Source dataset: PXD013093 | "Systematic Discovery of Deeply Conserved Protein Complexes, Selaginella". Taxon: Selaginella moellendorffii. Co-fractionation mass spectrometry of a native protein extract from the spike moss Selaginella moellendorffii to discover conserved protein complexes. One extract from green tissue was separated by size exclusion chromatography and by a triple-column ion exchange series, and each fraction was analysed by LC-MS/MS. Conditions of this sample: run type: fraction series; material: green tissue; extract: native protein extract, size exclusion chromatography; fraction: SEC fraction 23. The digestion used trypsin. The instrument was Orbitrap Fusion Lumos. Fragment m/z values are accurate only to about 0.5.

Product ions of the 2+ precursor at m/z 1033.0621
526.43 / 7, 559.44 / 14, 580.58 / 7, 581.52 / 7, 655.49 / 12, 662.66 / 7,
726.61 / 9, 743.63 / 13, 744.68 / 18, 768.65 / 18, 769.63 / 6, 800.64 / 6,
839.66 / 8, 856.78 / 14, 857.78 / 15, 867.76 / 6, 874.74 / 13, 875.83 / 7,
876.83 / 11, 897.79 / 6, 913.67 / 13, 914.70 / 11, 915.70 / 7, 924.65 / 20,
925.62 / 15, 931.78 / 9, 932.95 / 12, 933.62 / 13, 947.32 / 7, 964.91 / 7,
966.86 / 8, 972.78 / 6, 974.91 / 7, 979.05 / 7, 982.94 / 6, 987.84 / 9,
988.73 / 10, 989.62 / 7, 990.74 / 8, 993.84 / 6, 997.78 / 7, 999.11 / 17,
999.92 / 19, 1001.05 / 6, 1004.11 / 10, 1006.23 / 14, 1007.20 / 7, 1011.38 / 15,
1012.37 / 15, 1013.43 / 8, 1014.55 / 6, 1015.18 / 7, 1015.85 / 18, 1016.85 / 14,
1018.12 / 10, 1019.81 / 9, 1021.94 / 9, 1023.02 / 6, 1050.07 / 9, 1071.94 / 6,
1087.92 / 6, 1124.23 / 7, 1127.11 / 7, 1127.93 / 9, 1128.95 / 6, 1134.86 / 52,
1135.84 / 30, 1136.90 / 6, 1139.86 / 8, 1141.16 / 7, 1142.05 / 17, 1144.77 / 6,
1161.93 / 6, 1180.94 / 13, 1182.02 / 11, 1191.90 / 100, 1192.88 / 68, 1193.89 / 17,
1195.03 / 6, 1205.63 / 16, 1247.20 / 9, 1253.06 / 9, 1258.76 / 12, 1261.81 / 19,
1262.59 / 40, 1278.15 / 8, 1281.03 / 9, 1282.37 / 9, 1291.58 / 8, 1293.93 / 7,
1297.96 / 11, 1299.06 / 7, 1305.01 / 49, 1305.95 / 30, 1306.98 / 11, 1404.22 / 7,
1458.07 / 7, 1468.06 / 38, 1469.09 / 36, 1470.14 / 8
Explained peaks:
526.43 → y4
655.49 → y5
768.65 → y6
867.76 → y7
924.65 → y8
1134.86 → y10
1191.90 → y11
1305.01 → y12
1468.06 → y13
876.83 → y16^2
874.74 → b8
931.78 → b9
1142.05 → b11
1297.96 → b13
1019.81 → y9-H2O
580.58 → b6-H2O
743.63 → b7-H2O
744.68 → b7-NH3
856.78 → b8-H2O
857.78 → b8-NH3
913.67 → b9-H2O
1180.94 → b12-H2O
1281.03 → b13-NH3
769.63 → y6 13C
875.83 → b8 13C
1135.84 → y10 13C
1182.02 → b12-H2O 13C
1192.88 → y11 13C
1299.06 → b13 13C
1305.95 → y12 13C
1469.09 → y13 13C
Candidate sequences:
- SILNGLYLGPLGVLEFM[+15.9949]GR, confident
PTMs: oxidation on M17; Chemical formula: C95H153N23O26S; Monoisotopic mass: 2064.1078 Da; Mass error: +0.9 ppm; Intensity explained: 50%; Backbone bonds with an ion: 10 of 18; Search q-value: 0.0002